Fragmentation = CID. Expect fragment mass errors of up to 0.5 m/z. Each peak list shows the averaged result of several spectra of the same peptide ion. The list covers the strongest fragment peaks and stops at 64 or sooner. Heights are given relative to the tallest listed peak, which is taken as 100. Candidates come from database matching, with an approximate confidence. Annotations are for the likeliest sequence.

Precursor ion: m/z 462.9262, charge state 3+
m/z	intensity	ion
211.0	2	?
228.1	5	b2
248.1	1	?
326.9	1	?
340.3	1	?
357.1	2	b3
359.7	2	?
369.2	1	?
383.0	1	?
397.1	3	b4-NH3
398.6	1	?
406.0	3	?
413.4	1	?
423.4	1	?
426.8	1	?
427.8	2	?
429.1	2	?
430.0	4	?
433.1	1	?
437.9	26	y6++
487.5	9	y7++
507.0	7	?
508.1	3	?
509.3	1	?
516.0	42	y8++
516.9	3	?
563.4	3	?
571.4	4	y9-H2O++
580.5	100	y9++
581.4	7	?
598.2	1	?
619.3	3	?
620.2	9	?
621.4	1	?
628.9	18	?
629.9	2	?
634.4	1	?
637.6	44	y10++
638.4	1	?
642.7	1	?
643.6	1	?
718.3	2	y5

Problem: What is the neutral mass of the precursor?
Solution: Neutral mass = 3 × (m/z − 1.00728) = 1385.757 Da.

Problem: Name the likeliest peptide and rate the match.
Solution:
#1 INEGVRPIFWR	0.99

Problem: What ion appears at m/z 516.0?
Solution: It is y8++ at m/z 516.0: the last 8 residues (GVRPIFWR), charge 2+.